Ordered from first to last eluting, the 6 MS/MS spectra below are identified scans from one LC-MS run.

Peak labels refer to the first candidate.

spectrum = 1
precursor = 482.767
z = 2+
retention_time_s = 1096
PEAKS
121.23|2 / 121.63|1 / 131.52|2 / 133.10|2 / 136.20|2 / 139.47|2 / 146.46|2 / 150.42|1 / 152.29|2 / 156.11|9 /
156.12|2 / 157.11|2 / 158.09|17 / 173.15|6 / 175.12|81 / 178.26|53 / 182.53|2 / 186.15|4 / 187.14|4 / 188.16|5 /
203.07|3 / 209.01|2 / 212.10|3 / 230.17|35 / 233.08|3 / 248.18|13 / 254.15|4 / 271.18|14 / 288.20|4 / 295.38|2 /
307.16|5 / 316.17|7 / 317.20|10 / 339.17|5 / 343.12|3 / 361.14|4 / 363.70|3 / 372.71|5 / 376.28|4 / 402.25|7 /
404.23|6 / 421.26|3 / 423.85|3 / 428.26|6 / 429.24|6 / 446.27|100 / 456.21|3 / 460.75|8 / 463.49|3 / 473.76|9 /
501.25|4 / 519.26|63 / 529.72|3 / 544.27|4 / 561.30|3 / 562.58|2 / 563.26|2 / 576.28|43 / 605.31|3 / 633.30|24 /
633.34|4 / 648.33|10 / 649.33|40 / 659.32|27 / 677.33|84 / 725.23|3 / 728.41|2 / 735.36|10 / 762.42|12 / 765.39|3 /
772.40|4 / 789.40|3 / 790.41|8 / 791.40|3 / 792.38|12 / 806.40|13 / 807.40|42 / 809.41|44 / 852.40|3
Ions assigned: y1 +R = 175.12 | y2 +I = 288.20 | y4 +GT = 446.27 | y5 +D = 561.30 | y6 +S = 648.33 | b1 +[TMT6plex]-S = 317.20 | b2 +S = 404.23 | b3 +D = 519.26 | b4 +G = 576.28 | b5 +T = 677.33 | b6 +I = 790.41 | y1-H2O = 157.11 | y1-NH3 = 158.09 | y2-NH3 = 271.18 | y4-H2O = 428.26 | y4-NH3 = 429.24 | y5-NH3 = 544.27 | b3-H2O = 501.25 | b5-H2O = 659.32 | b6-H2O = 772.40 | a5 = 649.33 | a6 = 762.42 | precursor-H2O++ = 473.76 | int SD = 203.07 | int SDGT = 361.14 | cleaved tag = 230.17
Candidate sequences: {"[TMT6plex]-SSDGTIR": 0.90, "[TMT6plex]-SSDGTLR": 0.05}

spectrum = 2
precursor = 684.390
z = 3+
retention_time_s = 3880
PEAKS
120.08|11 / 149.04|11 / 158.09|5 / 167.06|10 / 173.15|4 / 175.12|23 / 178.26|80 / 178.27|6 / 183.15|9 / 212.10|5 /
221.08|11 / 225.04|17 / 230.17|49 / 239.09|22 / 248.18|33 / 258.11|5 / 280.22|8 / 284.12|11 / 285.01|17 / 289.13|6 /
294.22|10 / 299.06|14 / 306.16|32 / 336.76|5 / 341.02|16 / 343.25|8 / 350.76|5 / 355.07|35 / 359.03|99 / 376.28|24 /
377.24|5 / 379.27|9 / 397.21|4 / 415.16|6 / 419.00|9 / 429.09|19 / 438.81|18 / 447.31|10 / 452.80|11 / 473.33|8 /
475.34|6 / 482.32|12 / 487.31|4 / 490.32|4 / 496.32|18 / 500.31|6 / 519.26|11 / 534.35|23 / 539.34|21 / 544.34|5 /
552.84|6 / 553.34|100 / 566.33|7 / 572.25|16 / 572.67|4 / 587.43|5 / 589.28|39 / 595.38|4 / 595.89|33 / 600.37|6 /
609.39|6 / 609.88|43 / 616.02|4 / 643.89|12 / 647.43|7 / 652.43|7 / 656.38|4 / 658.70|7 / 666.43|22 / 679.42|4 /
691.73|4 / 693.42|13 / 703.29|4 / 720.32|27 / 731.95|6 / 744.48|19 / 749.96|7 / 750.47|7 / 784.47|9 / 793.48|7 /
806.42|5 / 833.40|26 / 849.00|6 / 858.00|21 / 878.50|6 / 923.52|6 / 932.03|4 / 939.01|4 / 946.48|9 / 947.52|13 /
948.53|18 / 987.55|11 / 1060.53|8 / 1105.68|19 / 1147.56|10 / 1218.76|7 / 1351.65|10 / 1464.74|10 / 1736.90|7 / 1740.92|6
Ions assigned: y1 +R = 175.12 | y2 +M = 306.16 | y5 +PGE = 589.28 | y6 +M = 720.32 | y7 +I = 833.40 | y8 +I = 946.48 | y9 +N = 1060.53 | y10 +S = 1147.56 | y12 +GF = 1351.65 | y13 +L = 1464.74 | b1 +[TMT6plex]-K[TMT6plex] = 587.43 | b1++ = 294.22 | b2++ +L = 350.76 | b3++ +G = 379.27 | b4++ +F = 452.80 | b5++ +S = 496.32 | b6 +N = 1105.68 | b6++ = 553.34 | b7 +I = 1218.76 | b7++ = 609.88 | b8++ +I = 666.43 | b9++ +M = 731.95 | y1-NH3 = 158.09 | y2-NH3 = 289.13 | y5-NH3 = 572.25 | y6-NH3 = 703.29 | b5-H2O++ = 487.31 | b6-H2O++ = 544.34 | int PGE = 284.12 | int MPGE = 415.16 | imm(F) = 120.08 | cleaved tag = 230.17
Candidate sequences: {"[TMT6plex]-K[TMT6plex]LGFSNIIMPGEMR": 0.99}

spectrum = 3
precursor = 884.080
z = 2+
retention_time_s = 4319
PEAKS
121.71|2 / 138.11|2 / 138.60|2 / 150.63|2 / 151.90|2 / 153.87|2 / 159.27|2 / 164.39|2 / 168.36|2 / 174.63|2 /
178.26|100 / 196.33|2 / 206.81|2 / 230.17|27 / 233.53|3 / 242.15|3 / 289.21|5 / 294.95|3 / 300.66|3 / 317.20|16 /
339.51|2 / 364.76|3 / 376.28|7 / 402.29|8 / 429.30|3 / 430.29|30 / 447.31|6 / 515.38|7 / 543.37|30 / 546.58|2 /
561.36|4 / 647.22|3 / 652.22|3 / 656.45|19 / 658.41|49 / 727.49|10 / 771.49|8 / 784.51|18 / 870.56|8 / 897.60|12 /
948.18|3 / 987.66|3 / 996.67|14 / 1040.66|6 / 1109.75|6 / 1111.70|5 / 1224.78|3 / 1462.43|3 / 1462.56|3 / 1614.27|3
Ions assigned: y1 +K[TMT6plex] = 376.28 | y2 +A = 447.31 | y3 +N = 561.36 | y4 +P = 658.41 | y5 +L = 771.49 | y6 +V = 870.56 | y8 +GI = 1040.66 | y9 +A = 1111.70 | y10 +I = 1224.78 | b1 +[TMT6plex]-S = 317.20 | b2 +I = 430.29 | b3 +I = 543.37 | b4 +I = 656.45 | b5 +A = 727.49 | b6 +G = 784.51 | b7 +I = 897.60 | b8 +V = 996.67 | b9 +L = 1109.75 | y2-H2O = 429.30 | a1 = 289.21 | a2 = 402.29 | a3 = 515.38 | int IAG = 242.15 | cleaved tag = 230.17
Candidate sequences: {"[TMT6plex]-SIIIAGIVLPNAK[TMT6plex]": 0.99}

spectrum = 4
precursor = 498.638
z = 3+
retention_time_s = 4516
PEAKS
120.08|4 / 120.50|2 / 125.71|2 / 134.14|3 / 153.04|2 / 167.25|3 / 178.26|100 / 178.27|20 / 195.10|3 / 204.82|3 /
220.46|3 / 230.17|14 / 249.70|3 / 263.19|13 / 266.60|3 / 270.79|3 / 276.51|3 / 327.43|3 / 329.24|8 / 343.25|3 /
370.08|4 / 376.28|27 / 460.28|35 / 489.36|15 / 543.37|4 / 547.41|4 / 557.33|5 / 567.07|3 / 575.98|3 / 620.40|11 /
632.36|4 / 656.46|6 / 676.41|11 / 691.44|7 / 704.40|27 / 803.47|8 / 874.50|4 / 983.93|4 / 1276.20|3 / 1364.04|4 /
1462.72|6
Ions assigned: y1 +K[TMT6plex] = 376.28 | y2 +I = 489.36 | y3 +M = 620.40 | y4 +A = 691.44 | b1 +[TMT6plex]-V = 329.24 | b2 +M = 460.28 | b3 +P = 557.33 | b4 +F = 704.40 | b5 +V = 803.47 | b6 +A = 874.50 | a4 = 676.41 | imm(F) = 120.08 | cleaved tag = 230.17
Candidate sequences: {"[TMT6plex]-VMPFVAMIK[TMT6plex]": 0.99}

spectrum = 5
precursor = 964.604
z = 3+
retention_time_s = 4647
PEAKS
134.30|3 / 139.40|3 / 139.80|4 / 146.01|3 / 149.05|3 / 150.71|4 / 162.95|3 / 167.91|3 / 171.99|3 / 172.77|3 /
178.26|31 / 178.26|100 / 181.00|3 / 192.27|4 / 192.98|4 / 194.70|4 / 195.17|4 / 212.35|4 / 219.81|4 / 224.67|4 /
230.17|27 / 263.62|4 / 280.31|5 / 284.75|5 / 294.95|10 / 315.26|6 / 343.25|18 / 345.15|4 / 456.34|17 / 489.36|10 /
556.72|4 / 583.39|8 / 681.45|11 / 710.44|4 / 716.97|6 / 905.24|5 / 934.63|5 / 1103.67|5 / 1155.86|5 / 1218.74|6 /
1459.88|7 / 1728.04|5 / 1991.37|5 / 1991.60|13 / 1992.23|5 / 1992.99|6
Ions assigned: y2 +LK[TMT6plex] = 489.36 | y11 = 1459.88 | y19++ = 1218.74 | b1 +[TMT6plex]-L = 343.25 | b2 +L = 456.34 | b7++ = 583.39 | b9++ +PV = 681.45 | b10++ +A = 716.97 | a1 = 315.26 | int PAPSK[TMT6plex] = 710.44 | cleaved tag = 230.17
Candidate sequences: {"[TMT6plex]-LLPAPSK[TMT6plex]PVAPIFLQGLSDLK[TMT6plex]": 0.90}

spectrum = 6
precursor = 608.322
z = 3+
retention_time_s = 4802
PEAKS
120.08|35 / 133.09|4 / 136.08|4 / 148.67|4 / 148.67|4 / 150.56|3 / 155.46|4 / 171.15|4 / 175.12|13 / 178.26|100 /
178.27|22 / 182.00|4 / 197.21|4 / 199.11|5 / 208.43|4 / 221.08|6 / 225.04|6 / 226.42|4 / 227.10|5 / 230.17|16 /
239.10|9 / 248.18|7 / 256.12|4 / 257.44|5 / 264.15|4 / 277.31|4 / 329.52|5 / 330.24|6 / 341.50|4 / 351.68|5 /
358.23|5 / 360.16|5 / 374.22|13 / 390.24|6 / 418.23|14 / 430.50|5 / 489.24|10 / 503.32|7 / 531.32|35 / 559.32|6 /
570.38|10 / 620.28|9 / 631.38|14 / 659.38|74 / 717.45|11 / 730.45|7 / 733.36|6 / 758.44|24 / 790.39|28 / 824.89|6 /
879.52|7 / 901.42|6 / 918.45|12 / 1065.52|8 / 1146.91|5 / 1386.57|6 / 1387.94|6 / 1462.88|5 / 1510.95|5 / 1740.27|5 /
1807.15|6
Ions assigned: y1 +R = 175.12 | y3 +AQ = 374.22 | y4 +D = 489.24 | y5 +M = 620.28 | y6 +L = 733.36 | y7 +G = 790.39 | y8 +Q = 918.45 | y9 +F = 1065.52 | b2 +[TMT6plex]-GM = 418.23 | b3 +L = 531.32 | b4 +Q = 659.38 | b5 +V = 758.44 | y8-NH3 = 901.42 | a2 = 390.24 | a3 = 503.32 | a4 = 631.38 | a5 = 730.45 | int LMD = 360.16 | imm(F) = 120.08 | cleaved tag = 230.17
Candidate sequences: {"[TMT6plex]-GMLQVFQGLMDAQR": 0.99}

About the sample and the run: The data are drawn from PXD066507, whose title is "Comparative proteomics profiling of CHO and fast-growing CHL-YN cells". Species sampled: Cricetulus griseus. Sample details: tmt channels: CHO-K1-IgG cells, CHL-YN-IgG cells, lung tissue (triplicates); fraction: 23. Proteolytic enzyme: trypsin. Spectra were recorded on Orbitrap Fusion Lumos using HCD fragmentation.